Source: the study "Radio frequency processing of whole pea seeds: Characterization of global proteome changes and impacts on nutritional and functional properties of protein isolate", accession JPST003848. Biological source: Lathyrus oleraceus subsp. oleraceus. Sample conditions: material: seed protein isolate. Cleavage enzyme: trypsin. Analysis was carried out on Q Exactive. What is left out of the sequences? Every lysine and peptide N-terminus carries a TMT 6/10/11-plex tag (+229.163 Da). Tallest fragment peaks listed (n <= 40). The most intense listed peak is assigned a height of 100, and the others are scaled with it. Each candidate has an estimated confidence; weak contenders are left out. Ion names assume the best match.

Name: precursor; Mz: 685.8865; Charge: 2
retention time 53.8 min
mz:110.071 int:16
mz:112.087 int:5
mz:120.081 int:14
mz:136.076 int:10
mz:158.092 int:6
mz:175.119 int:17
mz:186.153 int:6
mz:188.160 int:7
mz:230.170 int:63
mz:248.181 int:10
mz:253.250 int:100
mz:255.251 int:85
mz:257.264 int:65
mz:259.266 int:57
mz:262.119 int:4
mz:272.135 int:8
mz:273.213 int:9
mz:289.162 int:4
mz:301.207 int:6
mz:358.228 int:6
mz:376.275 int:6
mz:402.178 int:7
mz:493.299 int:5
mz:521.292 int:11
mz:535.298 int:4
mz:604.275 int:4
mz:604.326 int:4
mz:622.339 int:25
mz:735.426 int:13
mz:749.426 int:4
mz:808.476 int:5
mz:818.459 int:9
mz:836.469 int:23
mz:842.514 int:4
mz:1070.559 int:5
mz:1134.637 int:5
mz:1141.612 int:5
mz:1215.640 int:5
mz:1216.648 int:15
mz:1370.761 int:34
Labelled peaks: Imm-R-NH3 112.087; Imm-F 120.081; Imm-Y 136.076; y(1)-NH3 158.092; y(1) 175.119; cleaved tag 230.170; y(2)-NH3 272.135; a(1) 273.213; y(2) 289.162; b(1) 301.207; b(2) 358.228; a(3) 493.299; b(3) 521.292; y(4) 535.298; b(4)-H2O 604.326; b(4) 622.339; b(5) 735.426; y(6) 749.426; a(6) 808.476; b(6)-H2O 818.459; b(6) 836.469; y(9) 1070.559; parent 1370.761
Putative IDs:
* AGYTLTVFNR 99%
PTMs: only the fixed ones; Bonds covered: 8 of 9; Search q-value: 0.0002; Measured neutral mass: 1369.758 Da